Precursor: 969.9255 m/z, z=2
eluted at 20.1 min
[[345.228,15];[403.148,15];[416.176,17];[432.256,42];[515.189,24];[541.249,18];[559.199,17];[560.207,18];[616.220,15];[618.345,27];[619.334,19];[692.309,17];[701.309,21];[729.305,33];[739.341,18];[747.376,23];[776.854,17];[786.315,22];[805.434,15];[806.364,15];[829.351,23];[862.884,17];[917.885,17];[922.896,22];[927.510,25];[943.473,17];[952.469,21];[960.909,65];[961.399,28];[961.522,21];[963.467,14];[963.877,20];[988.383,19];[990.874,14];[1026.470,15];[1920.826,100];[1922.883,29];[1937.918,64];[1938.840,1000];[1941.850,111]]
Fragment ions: y3 at 345.228, y4 at 432.256, b6 at 559.199, b7 at 616.220, a8 at 701.309, b8 at 729.305, y14-H2O++ at 739.341, y6 at 747.376, y15++ at 776.854, y17++ at 862.884, precursor-H2O++ at 960.909, b11 at 988.383, precursor at 1938.840
Ranking: {"VDDGGN[Deamidated]GIGSDGFEWSGLR": "fairly confident"}
Mods: deamidation on N6
Precursor error: -1.4 ppm
Share of listed intensity explained: 64%
Bonds covered: 9 of 18
Taxon: Akkermansia muciniphila
Observed mass: 1937.836 Da

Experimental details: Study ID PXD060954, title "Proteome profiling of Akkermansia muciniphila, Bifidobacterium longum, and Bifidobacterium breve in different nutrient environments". Origin (species): Akkermansia muciniphila ATCC BAA-835. Experimental condition: strain: ATCC BAA-835; treatment: monoculture; medium: BHI base medium; material: cell pellet; time: 24 h. The sample was digested using trypsin. Measured on timsTOF Pro.